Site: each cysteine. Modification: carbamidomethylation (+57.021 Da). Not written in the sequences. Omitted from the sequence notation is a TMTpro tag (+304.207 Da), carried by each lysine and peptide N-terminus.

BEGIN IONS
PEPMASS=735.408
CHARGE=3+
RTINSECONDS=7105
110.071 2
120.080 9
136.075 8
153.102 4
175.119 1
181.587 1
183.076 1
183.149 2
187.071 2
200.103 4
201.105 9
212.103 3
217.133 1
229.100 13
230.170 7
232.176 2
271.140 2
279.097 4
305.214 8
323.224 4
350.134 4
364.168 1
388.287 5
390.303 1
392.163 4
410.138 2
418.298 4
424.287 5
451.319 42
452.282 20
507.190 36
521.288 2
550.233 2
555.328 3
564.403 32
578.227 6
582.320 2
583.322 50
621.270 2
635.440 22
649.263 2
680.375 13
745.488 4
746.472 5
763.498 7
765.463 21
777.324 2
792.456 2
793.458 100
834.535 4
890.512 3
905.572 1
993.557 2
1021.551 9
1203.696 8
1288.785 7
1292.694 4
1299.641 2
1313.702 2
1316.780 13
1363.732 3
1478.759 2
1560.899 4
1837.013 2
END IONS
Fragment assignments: y1+ 451.319, y2+ 564.403, y3+ 635.440, y4+ 763.498, y5+ 834.535, y6+ 905.572, b1+ 452.282, b2+ 583.322, b3+ 680.375, b4+ 793.458, b5+ 890.512, b6+ 1021.551, b8+ 1299.641, y4-H2O+ 745.488, y4-NH3+ 746.472, a1+ 424.287, a2+ 555.328, a4+ 765.463, a6+ 993.557, int. DA 187.071, int. AQ 200.103, int. MP-CO 201.105, int. MP 229.100, int. AAQ 271.140, int. YD 279.097, int. YDA 350.134, int. PMY 392.163, int. MYD 410.138, int. PMYD 507.190, int. PMYDA 578.227, int. PMYDAA 649.263, F immonium 120.080, Y immonium 136.075, cleaved tag 305.214
Ranked matches:
1) FMPIPMYDAAQALK (confidence 99%)
Elemental formula: C90[13C]14H164N18[15N]4O25S2
Monoisotopic mass: 2203.2030 Da
Intensity explained: 83%
Backbone bonds with an ion: 12 of 13
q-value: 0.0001
Species: Mus musculus
Residues whose order the peaks leave open: Y7-D8

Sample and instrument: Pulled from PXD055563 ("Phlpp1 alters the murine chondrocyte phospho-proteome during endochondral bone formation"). Taxon: Mus musculus. Conditions of this sample: material: chondrocytes; extract: total protein (unenriched); fraction: 10. The enzyme used for digestion was trypsin. Run on Orbitrap Fusion Lumos.